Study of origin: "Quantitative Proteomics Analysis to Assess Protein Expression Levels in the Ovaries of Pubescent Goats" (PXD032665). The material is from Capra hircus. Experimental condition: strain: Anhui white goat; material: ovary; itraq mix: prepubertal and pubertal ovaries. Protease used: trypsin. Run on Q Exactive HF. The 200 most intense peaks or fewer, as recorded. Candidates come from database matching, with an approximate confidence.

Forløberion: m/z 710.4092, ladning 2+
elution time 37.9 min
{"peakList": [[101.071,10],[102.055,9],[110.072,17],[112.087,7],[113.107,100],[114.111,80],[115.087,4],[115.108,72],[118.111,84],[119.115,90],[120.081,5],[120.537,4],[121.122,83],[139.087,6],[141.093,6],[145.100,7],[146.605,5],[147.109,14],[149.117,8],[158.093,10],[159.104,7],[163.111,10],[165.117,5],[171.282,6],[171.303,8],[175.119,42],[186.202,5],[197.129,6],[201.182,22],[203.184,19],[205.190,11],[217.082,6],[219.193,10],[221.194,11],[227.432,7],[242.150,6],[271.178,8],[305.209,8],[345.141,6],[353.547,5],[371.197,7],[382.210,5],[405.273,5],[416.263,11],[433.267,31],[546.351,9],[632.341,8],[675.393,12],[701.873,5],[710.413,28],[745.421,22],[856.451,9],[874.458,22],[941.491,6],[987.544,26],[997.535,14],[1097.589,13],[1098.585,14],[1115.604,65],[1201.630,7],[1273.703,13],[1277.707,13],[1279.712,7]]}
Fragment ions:
175.119 → y1 +R
416.263 → y3 +QL
632.341 → y5 +SE
745.421 → y6 +L
874.458 → y7 +E
987.544 → y8 +L
433.267 → b1 +(itraq8)-Q
546.351 → b2 +L
675.393 → b3 +E
158.093 → y1-NH3
271.178 → y2-NH3
856.451 → y7-H2O
1115.604 → b7-NH3
405.273 → a1
217.082 → int(SE)
242.150 → int(QL)
345.141 → int(SEQ)
101.071 → Imm-Q
102.055 → Imm-E
112.087 → Imm-R-NH3
113.107 → reporter ion
114.111 → reporter ion
115.108 → reporter ion
118.111 → reporter ion
119.115 → reporter ion
121.122 → reporter ion
Ranking:
* (itraq8)-QLELSEQLR, confident
Chemical formula: C54[13C]7H106N17[15N]O20
Mass error: +0.2 ppm
Bond coverage: 6 of 8
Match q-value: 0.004
Measured neutral mass: 1418.804 Da